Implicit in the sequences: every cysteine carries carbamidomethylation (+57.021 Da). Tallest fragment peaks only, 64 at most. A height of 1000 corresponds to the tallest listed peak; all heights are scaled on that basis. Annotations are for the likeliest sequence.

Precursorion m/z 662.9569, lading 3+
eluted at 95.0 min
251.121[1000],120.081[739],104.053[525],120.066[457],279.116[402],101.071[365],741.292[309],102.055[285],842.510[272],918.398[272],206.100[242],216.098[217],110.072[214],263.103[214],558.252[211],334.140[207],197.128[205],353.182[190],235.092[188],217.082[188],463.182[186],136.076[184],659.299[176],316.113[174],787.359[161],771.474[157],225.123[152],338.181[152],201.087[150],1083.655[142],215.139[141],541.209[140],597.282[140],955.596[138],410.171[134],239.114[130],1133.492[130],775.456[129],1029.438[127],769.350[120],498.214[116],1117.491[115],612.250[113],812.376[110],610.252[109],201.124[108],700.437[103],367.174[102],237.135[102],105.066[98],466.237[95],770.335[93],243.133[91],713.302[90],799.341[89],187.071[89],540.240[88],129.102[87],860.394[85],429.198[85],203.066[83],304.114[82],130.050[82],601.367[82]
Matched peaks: Imm-Q at 101.071 | y_1-H2O at 102.055 | Imm-M at 104.053 | Imm-H at 110.072 | y_1 at 120.066 | Imm-F at 120.081 | internal-DA at 187.071 | internal-AE at 201.087 | internal-LS at 201.124 | internal-SD at 203.066 | internal-EL-CO at 215.139 | internal-SQ at 216.098 | y_2-H2O at 217.082 | internal-EL-H2O at 225.123 | y_2 at 235.092 | internal-HV at 237.135 | internal-TH at 239.114 | internal-EL at 243.133 | a_2 at 251.121 | internal-FD at 263.103 | b_2 at 279.116 | y_3-H2O at 304.114 | internal-DAE at 316.113 | internal-FDA at 334.140 | internal-THV at 338.181 | internal-QTH at 367.174 | internal-FFD at 410.171 | internal-DAEL at 429.198 | internal-FDAE at 463.182 | internal-MQTH at 498.214 | y_5-H2O at 540.240 | b_4 at 541.209 | y_5 at 558.252 | b_5 at 612.250 | y_6 at 659.299 | b_6 at 741.292 | y_7-H2O at 769.350 | y_7-NH3 at 770.335 | y_7 at 787.359 | y_8 at 918.398 | y_9-NH3 at 1029.438 | y_10 at 1133.492
Peptide call: MFFDAELSQMQTHVSDT
Conf.: very strong, 99%
Modifications: none | Theoretical neutral mass: 1985.8499 Da | Error: -0.5 ppm | Share of listed intensity explained: 75% | Bonds covered: 11 of 16 | From protein: Keratin, type II cytoskeletal 5 (KRT5, P13647) | Measured neutral mass: 1985.849 Da

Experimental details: The sample analysed here came from Homo sapiens. Fragmentation mode: HCD.